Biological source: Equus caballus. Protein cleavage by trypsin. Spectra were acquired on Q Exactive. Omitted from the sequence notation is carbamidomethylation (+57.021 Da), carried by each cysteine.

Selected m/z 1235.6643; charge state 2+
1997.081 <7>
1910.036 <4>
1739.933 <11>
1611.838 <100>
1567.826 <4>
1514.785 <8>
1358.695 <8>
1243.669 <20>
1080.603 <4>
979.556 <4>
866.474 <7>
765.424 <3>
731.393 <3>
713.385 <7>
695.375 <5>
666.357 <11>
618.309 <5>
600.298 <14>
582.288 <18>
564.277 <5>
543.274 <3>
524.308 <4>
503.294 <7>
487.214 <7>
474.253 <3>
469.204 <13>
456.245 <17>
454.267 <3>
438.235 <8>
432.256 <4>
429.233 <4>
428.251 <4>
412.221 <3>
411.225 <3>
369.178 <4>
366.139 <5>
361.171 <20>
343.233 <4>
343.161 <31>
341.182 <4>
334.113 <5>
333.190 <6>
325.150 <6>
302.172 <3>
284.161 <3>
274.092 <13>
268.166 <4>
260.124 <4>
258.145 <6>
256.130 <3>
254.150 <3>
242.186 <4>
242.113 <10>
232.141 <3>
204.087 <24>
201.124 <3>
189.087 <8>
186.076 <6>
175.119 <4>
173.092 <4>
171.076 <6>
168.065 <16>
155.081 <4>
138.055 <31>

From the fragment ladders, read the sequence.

Precursor record: m/z 1235.6643 | charge 2+ | neutral mass 2469.314 Da.

Beginning at water plus a proton (19.018), read the y ions from the C-terminus:
y1 175.119: +156.101 = R
y2 232.141: +57.022 = G
y3 333.190: +101.049 = T
y4 432.256: +99.066 = V
y5 503.294: +71.038 = A
y6 666.357: +163.063 = Y
y7 765.424: +99.067 = V
y8 866.474: +101.050 = T
y9 979.556: +113.082 = L/I
y10 1080.603: +101.047 = T
y11 1243.669: +163.066 = Y
y12 1358.695: +115.026 = D
y? 1514.785: +156.090 = a gap consistent with R, or G + V
y? 1611.838: +97.053 = P
y? 1739.933: +128.095 = K
y? 1910.036: +170.103 = a gap consistent with A + V, or G + L/I
y? 1997.081: +87.045 = S
The gap from the last y ion to the whole peptide (MH+) is 473.24, which corresponds to an unread stretch

b series, reading in from the N-terminus, initial value a proton (1.007):
b2 189.087: +188.080 = a gap consistent with G + M, or S + T
b3 260.124: +71.037 = A
b4 361.171: +101.047 = T
b5 474.253: +113.082 = L/I
b7 618.309: +144.056 = a gap consistent with G + S
b8 731.393: +113.084 = L/I

Across the two ladders, b 618.309 to the complement of y 1910.036: 57.02 = G

That gives [188.080]ATLSGLKP[156.090]DYTLTVYAVTGR; these steps do not settle the rest. L = Leu or Ile.

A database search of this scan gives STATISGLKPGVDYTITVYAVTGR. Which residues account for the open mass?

188.080: ST, 188.080 by calculation
156.090: GV, 156.090 by calculation
Peptide mass: 2469.312 Da (calculated).

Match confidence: very high
Annotated peaks:
  155.081 int. PG
  171.076 b2-H2O+
  173.092 int. TA
  175.119 y1+
  189.087 b2+
  201.124 int. IS
  232.141 y2+
  242.113 b3-H2O+
  242.186 int. LK
  254.150 int. PGV
  258.145 int. ISG
  260.124 b3+
  284.161 int. TIS-H2O
  302.172 int. TIS
  333.190 y3+
  343.161 b4-H2O+
  361.171 b4+
  369.178 int. PGVD
  432.256 y4+
  456.245 b5-H2O+
  474.253 b5+
  503.294 y5+
  543.274 b6-H2O+
  600.298 b7-H2O+
  618.309 b7+
  666.357 y6+
  713.385 b8-H2O+
  731.393 b8+
  765.424 y7+
  866.474 y8+
  979.556 y9+
  1080.603 y10+
  1243.669 y11+
  1358.695 y12+
  1514.785 y14+
  1611.838 y15+
  1739.933 y16+
  1910.036 y18+
  1997.081 y19+